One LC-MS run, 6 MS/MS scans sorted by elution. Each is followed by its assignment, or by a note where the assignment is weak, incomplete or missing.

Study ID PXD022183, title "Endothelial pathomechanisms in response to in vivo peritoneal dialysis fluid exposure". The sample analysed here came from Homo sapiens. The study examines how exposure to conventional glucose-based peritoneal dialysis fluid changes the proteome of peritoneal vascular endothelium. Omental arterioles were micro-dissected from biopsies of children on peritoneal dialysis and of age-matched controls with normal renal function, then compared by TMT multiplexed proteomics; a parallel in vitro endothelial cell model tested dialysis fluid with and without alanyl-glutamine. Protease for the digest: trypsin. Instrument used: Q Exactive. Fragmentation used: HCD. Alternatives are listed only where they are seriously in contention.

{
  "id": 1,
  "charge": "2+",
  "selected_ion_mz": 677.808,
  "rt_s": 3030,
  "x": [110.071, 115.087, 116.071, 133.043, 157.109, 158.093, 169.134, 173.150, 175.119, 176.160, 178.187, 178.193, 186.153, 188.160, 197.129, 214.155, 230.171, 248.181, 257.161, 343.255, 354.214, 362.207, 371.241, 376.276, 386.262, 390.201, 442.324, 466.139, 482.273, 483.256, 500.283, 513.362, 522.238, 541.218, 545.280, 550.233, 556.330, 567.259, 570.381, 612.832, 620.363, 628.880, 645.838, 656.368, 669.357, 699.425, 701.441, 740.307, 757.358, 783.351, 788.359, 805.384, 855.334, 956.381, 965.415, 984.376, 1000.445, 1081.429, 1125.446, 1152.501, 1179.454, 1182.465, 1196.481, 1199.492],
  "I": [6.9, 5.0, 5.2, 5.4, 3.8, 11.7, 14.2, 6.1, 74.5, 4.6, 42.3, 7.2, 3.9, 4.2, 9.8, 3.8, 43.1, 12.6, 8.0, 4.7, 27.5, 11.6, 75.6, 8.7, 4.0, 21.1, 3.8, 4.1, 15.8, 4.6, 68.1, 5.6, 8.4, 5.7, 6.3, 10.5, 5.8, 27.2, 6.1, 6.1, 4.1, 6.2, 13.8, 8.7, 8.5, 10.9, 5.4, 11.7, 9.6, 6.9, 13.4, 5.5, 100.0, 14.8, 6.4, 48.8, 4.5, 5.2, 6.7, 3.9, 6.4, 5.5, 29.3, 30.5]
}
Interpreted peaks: y1 +R at 175.119, y3 +PV at 371.241, y4 +E at 500.283, y6 +W(kyn)D at 805.384, y7 +C(cam) at 965.415, b1 +(tmt)-C(cam) at 390.201, b2 +C(cam) at 550.233, b3 +W(kyn) at 740.307, b4 +D at 855.334, b5 +E at 984.376, b6 +P at 1081.429, y1-H2O at 157.109, y1-NH3 at 158.093, y2-NH3 at 257.161, y3-NH3 at 354.214, y4-H2O at 482.273, y4-NH3 at 483.256, y6-NH3 at 788.359, a1 at 362.207, a2 at 522.238, a5 at 956.381, internal-PV-CO at 169.134, internal-PV at 197.129, internal-C(cam)W(kyn)D at 466.139, immonium C(cam) at 133.043, intact tag at 230.171
Call: (tmt)-C(cam)C(cam)W(kyn)DEPVR [90%]

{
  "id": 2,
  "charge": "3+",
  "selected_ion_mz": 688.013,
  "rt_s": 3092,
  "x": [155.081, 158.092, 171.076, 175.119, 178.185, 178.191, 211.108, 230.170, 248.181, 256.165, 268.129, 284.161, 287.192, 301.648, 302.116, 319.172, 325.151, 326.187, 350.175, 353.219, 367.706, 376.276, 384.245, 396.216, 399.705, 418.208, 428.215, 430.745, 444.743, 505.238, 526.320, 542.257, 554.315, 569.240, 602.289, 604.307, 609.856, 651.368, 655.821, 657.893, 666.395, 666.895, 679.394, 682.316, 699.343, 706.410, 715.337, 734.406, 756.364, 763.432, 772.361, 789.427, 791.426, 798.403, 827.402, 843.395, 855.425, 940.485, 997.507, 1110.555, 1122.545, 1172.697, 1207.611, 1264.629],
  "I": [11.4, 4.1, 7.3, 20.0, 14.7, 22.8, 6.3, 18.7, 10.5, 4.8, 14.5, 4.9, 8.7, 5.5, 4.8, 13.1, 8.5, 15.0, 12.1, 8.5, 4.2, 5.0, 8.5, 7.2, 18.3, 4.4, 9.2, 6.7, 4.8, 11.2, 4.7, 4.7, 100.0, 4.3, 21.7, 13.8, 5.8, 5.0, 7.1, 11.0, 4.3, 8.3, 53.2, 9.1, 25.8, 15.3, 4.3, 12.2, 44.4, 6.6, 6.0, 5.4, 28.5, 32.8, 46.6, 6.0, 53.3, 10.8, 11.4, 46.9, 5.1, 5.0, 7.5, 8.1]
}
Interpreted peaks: y1 +R at 175.119, y3 +SG at 319.172, y5 +GE at 505.238, y6 +P at 602.289, y6^2+ at 301.648, y7 +P at 699.343, y7^2+ at 350.175, y8 +G at 756.364, y9 +A at 827.402, y10 +L at 940.485, y11 +G at 997.507, y12 +P(ox) at 1110.555, y13 +P at 1207.611, y13^2+ at 604.307, y14 +G at 1264.629, b1 +(tmt)-G at 287.192, b2 +P at 384.245, b4 +P(ox)G at 554.315, b5 +P at 651.368, b6 +M(ox) at 798.403, b7 +G at 855.425, b10 +PP(ox)G at 1122.545, y1-NH3 at 158.092, y7-NH3 at 682.316, b6-CH4SO at 734.406, b7-CH4SO at 791.426, a4 at 526.320, internal-GP at 155.081, internal-P(ox)G at 171.076, internal-PP(ox) at 211.108, internal-PP(ox)G at 268.129, internal-P(ox)GL at 284.161, internal-GPM(ox) at 302.116, internal-GPP(ox)G at 325.151, internal-PP(ox)GPM(ox)G at 569.240, intact tag at 230.170
Call: (tmt)-GPP(ox)GPM(ox)GPP(ox)GLAGPPGESGR [70%]

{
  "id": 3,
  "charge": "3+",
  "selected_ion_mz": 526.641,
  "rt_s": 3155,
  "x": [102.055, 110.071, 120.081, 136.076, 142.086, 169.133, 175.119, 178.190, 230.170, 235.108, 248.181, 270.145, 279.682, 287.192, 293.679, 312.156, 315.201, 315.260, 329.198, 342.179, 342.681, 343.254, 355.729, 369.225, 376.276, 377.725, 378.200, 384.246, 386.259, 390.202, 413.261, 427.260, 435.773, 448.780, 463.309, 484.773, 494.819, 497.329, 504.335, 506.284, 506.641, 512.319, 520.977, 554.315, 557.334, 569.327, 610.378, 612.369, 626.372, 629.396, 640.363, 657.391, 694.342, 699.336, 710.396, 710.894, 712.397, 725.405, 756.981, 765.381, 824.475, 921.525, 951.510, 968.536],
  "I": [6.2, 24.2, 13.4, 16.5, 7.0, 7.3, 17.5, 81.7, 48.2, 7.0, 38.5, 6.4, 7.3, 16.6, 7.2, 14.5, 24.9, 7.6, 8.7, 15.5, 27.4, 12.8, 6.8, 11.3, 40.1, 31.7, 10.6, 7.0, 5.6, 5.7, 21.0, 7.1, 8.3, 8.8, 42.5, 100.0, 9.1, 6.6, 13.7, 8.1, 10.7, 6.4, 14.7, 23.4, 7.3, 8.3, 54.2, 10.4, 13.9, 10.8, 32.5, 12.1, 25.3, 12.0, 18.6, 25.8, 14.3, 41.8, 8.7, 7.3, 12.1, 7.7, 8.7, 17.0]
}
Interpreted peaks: y1 +K(tmt) at 376.276, y2 +S at 463.309, y3 +F at 610.378, y4 +D at 725.405, y5 +V at 824.475, y6 +P at 921.525, b3^2+ +(tmt)-RP(ox)S at 293.679, b4 +A at 657.391, b4^2+ at 329.198, b5^2+ +P at 377.725, b6^2+ +V at 427.260, b7 +D at 968.536, b7^2+ at 484.773, b3-NH3 at 569.327, b4-NH3 at 640.363, b7-NH3 at 951.510, a4 at 629.396, internal-PVD at 312.156, immonium F at 120.081, intact tag at 230.170
Call: (tmt)-RP(ox)SAPVDFSK(tmt) [70%]

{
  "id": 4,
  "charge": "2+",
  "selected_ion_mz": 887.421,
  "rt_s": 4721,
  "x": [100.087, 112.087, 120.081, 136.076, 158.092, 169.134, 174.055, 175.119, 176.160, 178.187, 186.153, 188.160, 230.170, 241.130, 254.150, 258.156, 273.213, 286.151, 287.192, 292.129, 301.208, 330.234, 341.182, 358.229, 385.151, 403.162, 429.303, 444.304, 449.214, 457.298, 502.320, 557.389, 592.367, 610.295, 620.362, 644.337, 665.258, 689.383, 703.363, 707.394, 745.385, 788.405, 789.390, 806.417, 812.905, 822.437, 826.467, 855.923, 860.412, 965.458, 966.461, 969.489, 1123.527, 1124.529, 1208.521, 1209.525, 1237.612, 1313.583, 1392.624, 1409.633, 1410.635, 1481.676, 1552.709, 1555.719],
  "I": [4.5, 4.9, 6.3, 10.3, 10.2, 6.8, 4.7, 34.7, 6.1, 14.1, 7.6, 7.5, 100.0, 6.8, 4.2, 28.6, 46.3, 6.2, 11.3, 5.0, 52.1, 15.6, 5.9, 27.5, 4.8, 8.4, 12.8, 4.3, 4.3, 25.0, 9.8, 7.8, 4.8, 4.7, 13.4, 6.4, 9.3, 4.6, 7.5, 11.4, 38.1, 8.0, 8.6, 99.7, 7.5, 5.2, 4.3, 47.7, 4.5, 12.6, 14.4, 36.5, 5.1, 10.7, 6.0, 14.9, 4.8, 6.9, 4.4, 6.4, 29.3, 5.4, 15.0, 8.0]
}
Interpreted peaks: y1 +R at 175.119, b1 +(tmt)-A at 301.208, b4 +PSW(diox) at 703.363, b6 +FD at 965.458, b8 +TG at 1123.527, y1-NH3 at 158.092, y2-CH4SO at 258.156, y6-CH4SO at 644.337, y7-CH4SO at 745.385, y8-CH4SO at 860.412, y12-CH4SO at 1409.633, a1 at 273.213, a3 at 457.298, internal-PSW(diox)-H2O at 385.151, internal-PSW(diox) at 403.162, internal-PSW(diox)FD at 665.258, immonium R-NH3 at 112.087, immonium F at 120.081, intact tag at 230.170, b6 isotope at 966.461
Call: (tmt)-APSW(diox)FDTGLSEM(ox)R [40%]

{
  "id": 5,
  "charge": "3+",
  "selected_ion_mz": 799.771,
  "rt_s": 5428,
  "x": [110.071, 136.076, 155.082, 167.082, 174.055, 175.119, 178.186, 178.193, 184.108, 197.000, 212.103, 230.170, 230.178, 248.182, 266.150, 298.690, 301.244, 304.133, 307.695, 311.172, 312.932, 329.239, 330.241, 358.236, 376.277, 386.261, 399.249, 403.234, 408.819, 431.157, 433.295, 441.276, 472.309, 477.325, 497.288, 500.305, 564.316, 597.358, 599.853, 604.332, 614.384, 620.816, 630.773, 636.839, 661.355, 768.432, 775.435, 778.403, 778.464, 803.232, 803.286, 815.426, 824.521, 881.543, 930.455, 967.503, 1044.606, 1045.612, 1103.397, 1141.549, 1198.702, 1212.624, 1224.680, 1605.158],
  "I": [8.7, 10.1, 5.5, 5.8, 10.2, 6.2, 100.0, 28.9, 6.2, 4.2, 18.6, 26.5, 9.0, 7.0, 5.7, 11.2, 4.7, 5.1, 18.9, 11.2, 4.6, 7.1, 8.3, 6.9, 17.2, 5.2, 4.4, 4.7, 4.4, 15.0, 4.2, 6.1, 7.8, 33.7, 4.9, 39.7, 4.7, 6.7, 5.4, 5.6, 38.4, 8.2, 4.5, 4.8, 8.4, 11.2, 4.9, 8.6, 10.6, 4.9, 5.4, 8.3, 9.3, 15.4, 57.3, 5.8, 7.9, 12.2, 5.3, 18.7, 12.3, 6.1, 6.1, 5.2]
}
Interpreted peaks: y1 +K(tmt) at 376.277, y2 +T at 477.325, y3 +H at 614.384, y3^2+ at 307.695, y5 +PL at 824.521, y6 +G at 881.543, y6^2+ at 441.276, y7 +Y at 1044.606, b1 +(tmt)-V at 329.239, b2 +G at 386.261, b3 +N at 500.305, b4 +P at 597.358, b5 +W(diox) at 815.426, b6 +D at 930.455, b8 +PN at 1141.549, y3-H2O^2+ at 298.690, a1 at 301.244, a3 at 472.309, internal-GP at 155.082, internal-NP-CO at 184.108, internal-NP at 212.103, internal-PNV at 311.172, internal-PW(diox)D at 431.157, immonium H at 110.071, immonium Y at 136.076, intact tag at 230.170
Call: (tmt)-VGNPW(diox)DPNVLYGPLHTK(tmt) [90%]

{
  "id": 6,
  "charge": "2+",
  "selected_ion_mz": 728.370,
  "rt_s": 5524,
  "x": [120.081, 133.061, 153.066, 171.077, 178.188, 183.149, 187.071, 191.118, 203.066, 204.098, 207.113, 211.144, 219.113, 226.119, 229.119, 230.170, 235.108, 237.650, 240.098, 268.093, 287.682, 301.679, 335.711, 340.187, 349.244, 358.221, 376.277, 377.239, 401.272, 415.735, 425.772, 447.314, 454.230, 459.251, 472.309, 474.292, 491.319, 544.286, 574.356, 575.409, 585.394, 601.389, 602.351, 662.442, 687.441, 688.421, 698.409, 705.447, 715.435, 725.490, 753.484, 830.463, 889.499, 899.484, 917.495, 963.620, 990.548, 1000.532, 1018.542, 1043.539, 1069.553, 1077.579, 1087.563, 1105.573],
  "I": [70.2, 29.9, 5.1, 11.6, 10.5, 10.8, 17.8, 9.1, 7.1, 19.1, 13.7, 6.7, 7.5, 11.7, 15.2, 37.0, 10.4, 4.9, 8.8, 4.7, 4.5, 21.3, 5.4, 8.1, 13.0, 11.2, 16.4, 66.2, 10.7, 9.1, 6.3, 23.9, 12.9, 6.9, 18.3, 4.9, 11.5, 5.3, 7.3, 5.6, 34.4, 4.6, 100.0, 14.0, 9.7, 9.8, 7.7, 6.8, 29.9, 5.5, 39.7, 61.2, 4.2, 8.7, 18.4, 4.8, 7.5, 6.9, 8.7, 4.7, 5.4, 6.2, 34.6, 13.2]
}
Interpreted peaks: y1 +N at 133.061, y2 +A at 204.098, b1 +(tmt)-F at 377.239, b2 +P at 474.292, b3 +Q at 602.351, b4 +L at 715.435, b5 +D at 830.463, b6 +S at 917.495, b7 +T at 1018.542, b8 +S at 1105.573, y2-NH3 at 187.071, b4-NH3 at 698.409, b6-H2O at 899.484, b7-H2O at 1000.532, b8-H2O at 1087.563, a1 at 349.244, a3 at 574.356, a4 at 687.441, a6 at 889.499, a7 at 990.548, a8 at 1077.579, internal-FA-CO at 191.118, internal-DS at 203.066, internal-SF-CO at 207.113, internal-FA at 219.113, internal-PQ at 226.119, internal-LD at 229.119, internal-SF at 235.108, internal-PQLD at 454.230, immonium F at 120.081, intact tag at 230.170
Call: (tmt)-FPQLDSTSFAN [99%]